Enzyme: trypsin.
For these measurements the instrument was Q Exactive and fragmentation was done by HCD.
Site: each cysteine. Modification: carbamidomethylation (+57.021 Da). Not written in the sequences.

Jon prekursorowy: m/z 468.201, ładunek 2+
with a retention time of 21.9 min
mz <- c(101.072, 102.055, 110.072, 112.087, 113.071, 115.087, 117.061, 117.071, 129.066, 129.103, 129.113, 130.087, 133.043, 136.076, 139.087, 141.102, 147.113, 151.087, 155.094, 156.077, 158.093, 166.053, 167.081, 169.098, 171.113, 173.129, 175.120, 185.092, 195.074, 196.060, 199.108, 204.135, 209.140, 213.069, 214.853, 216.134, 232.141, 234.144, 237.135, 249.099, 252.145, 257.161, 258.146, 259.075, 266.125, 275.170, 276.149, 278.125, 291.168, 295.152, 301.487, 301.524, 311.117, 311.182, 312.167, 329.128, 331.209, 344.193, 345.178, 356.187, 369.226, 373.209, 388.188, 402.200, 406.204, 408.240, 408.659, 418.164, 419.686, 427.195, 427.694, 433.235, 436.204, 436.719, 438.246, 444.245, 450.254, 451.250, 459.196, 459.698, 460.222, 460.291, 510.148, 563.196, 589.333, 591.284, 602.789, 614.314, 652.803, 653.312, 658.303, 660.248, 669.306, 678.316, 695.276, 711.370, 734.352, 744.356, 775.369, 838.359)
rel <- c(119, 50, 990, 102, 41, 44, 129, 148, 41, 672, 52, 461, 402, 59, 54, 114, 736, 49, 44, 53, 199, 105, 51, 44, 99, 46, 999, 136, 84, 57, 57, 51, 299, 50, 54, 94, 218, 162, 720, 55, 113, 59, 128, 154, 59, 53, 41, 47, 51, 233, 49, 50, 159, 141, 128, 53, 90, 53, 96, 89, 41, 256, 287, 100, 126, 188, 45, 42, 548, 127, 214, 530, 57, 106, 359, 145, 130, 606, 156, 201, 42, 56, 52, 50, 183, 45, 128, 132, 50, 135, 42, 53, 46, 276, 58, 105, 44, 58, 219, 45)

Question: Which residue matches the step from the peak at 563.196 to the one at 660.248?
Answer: The peaks are 97.052 apart, matching proline (P) with residue mass 97.053.

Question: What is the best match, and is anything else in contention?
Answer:
1) CPSM(ox)APEK (prob. 99%)

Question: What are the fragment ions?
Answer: 147.113 -> y1+; 373.209 -> y3+; 444.245 -> y4+; 591.284 -> y5+; 678.316 -> y6+; 775.369 -> y7+; 388.188 -> y7++; 563.196 -> b5+; 660.248 -> b6+; 129.103 -> y1-H2O+; 130.087 -> y1-NH3+; 258.146 -> y2-H2O+; 356.187 -> y3-NH3+; 614.314 -> y6-CH4SO+; 711.370 -> y7-CH4SO+; 133.043 -> a1+; 436.204 -> parent-CH4SO++; 459.196 -> parent-H2O++; 102.055 -> imm(E)

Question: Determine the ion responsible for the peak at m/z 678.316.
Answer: m/z 678.316 is assigned as y6+, that is, the last 6 residues (SMAPEK), charge 1+.

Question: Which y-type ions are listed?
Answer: y1, y3, y4, y5, y6 and y7.

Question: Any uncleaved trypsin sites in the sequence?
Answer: No missed sites.

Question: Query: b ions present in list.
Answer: b5 and b6.